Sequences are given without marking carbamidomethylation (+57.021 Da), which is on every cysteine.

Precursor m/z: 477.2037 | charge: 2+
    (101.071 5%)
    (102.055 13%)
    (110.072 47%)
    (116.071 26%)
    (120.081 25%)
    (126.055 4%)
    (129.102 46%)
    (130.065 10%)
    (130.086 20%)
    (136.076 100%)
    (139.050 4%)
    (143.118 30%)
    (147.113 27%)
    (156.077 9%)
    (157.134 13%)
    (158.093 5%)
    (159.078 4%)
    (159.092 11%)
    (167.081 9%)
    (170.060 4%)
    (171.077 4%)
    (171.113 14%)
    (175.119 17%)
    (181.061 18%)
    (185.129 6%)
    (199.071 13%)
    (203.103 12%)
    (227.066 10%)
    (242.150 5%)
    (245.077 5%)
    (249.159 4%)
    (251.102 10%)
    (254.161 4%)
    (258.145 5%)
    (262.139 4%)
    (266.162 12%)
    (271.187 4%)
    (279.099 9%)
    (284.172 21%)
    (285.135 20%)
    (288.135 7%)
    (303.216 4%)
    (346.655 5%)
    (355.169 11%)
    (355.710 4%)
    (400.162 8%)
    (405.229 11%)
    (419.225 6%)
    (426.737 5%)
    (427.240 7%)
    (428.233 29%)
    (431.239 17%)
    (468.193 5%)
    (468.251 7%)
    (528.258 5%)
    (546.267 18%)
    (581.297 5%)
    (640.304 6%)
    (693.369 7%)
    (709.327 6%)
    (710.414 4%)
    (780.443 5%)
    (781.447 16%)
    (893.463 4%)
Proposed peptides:
- EDYDFHK | 99%
Calculated mass: 952.3927 Da; Error: +0.2 ppm; Neutral mass: 952.393 Da
Fragment ions:
immonium Y	136.08
immonium H	110.07
y1-H2O	129.10
y1	147.11
immonium F	120.08
y2	284.17
internal FH	285.14
y1-NH3	130.09
y4	546.27
y3	431.24
a1	102.06
y2-H2O	266.16
y5++	355.17
internal DY-CO	251.10
b2-H2O	227.07
internal DY	279.10
internal DFH	400.16
y5	709.33
b2	245.08
y4-H2O	528.26
precursor-H2O++	468.19
y5-NH3++	346.66

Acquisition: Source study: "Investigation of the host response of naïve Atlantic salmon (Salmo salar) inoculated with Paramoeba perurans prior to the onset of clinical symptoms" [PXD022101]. This one is from Salmo salar. Recorded for this sample: material: blood serum. Protease for the digest: trypsin. Precursors were fragmented using HCD; instrument: Q Exactive.